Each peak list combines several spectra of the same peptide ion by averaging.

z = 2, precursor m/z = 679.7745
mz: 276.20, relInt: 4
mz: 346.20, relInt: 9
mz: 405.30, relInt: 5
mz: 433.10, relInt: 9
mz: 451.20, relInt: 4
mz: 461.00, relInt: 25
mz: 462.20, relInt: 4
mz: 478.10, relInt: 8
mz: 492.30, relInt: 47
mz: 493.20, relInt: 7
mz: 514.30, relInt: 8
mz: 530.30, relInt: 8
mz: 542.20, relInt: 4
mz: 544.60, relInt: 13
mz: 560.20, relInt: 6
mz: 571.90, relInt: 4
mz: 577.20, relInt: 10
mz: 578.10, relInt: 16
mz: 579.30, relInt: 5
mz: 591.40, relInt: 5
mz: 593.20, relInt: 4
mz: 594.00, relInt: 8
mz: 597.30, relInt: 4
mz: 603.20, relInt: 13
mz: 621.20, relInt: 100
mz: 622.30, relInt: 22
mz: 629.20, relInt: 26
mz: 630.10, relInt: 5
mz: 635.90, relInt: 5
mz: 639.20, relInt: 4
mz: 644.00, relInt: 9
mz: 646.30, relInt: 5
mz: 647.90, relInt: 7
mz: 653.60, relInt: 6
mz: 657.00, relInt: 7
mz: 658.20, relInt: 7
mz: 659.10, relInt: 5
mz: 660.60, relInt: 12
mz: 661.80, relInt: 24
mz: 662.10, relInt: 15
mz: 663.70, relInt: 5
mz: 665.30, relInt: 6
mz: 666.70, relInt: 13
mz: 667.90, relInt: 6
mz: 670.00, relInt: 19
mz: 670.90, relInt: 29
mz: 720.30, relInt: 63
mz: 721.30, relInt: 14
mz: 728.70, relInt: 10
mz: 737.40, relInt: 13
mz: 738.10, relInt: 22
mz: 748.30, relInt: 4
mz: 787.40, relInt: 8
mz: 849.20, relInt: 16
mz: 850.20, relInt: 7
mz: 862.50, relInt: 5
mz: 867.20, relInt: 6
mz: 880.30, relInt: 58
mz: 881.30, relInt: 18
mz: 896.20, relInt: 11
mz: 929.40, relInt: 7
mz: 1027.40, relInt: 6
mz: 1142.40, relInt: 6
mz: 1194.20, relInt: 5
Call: ESDFC(cam)VESEEK
Est. probability: 99%
Modifications: carbamidomethylation on C5
Theoretical neutral mass: 1357.5344 Da
Protein: Olfactomedin-like protein 1 (Olfml1, Q66H86)
Location: 107-117
Annotated peaks:
- 276.20: y2
- 492.30: y4
- 621.20: y5
- 720.30: y6
- 880.30: y7
- 1027.40: y8
- 514.30: y8^2+
- 1142.40: y9
- 639.20: b5
- 738.10: b6
- 867.20: b7
- 603.20: y5-18
- 461.00: b4-18
- 849.20: b7-18
- 451.20: a4
- 670.90: prec-18^2+
- 493.20: y4 13C
- 622.30: y5 13C
- 721.30: y6 13C
- 850.20: b7-18 13C
- 881.30: y7 13C

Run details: Species sampled: Rattus norvegicus. The data were collected using CID fragmentation. Low-resolution MS/MS; allow 0.5 m/z on fragment masses.